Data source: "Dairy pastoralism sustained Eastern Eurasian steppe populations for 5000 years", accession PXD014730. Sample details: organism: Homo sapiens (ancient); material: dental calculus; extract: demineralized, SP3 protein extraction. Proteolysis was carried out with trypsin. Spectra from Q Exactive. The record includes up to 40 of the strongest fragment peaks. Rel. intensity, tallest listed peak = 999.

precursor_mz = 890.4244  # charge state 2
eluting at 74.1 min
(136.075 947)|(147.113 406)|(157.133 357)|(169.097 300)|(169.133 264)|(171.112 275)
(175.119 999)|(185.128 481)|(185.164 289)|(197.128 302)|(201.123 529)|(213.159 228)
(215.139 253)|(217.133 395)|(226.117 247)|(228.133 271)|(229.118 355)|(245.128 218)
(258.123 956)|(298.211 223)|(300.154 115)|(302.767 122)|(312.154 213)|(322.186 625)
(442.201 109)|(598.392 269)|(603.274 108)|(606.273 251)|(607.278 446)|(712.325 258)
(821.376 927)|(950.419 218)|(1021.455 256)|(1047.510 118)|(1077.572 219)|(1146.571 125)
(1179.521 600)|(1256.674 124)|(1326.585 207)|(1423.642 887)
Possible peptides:
1. AWVPFGTAEPESADFR	near certain, 99%
Calculated monoisotopic mass: 1778.8264 Da; Mass error: +4.4 ppm; Matched intensity: 50%; Bond coverage: 9 of 15; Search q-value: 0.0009
Labelled peaks:
(136.075 947) none|(147.113 406) none|(157.133 357) none|(169.097 300) none|(169.133 264) internal VP-28|(171.112 275) none
(175.119 999) y1|(185.128 481) none|(185.164 289) none|(197.128 302) internal VP|(201.123 529) none|(213.159 228) none
(215.139 253) none|(217.133 395) internal PF-28|(226.117 247) none|(228.133 271) none|(229.118 355) none|(245.128 218) internal PF
(258.123 956) b2|(298.211 223) none|(300.154 115) none|(302.767 122) none|(312.154 213) none|(322.186 625) y2
(442.201 109) none|(598.392 269) none|(603.274 108) internal PFGTAE|(606.273 251) none|(607.278 446) none|(712.325 258) y13^2
(821.376 927) y7|(950.419 218) y8|(1021.455 256) y9|(1047.510 118) none|(1077.572 219) none|(1146.571 125) none
(1179.521 600) y11|(1256.674 124) none|(1326.585 207) y12|(1423.642 887) y13